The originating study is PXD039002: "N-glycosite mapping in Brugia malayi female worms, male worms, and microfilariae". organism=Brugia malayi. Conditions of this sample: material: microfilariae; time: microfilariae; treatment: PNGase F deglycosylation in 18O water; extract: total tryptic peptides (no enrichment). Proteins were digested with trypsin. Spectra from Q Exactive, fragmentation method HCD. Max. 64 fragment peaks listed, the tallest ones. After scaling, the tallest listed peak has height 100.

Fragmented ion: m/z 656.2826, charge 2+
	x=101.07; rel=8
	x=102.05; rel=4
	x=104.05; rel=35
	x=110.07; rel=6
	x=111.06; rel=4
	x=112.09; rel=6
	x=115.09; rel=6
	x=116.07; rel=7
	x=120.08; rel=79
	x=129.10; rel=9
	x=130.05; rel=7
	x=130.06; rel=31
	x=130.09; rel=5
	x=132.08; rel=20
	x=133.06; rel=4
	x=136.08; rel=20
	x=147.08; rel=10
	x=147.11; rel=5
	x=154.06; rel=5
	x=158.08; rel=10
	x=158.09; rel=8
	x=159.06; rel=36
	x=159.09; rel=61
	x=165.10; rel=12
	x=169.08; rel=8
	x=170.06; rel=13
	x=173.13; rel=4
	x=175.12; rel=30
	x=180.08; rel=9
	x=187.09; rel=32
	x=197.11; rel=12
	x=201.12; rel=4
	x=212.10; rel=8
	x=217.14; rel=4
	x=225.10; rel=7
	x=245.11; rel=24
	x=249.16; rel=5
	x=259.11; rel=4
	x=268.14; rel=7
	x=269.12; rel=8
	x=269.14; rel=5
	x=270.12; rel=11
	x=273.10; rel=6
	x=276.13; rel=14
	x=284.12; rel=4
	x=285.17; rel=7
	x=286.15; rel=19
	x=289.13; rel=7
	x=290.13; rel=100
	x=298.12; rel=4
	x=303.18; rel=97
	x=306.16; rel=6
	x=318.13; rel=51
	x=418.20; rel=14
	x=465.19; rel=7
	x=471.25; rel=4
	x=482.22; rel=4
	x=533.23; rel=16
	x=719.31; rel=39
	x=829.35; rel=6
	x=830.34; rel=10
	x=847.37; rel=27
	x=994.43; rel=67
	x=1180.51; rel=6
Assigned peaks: y1+ +R (175.12); y2+ +Q (303.18); y3+ +D (418.20); y4+ +D (533.23); y5+ +W (719.31); y6+ +Q (847.37); y7+ +F (994.43); y8+ +W (1180.51); b2+ +MW (318.13); b3+ +F (465.19); y1-NH3+ (158.09); y2-H2O+ (285.17); y2-NH3+ (286.15); y6-H2O+ (829.35); y6-NH3+ (830.34); a2+ (290.13); int FQ (276.13); imm Q (101.07); imm M (104.05); imm R-NH3 (112.09); imm F (120.08); imm W (159.09)
Hits:
1. MWFQWDDQR [high]
Formula: C60H78N16O16S
Theoretical neutral mass: 1310.5502 Da
Share of listed intensity explained: 64%
Backbone bonds with an ion: 8 of 8
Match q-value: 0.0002
Measured neutral mass: 1310.551 Da
Order taken from the database: none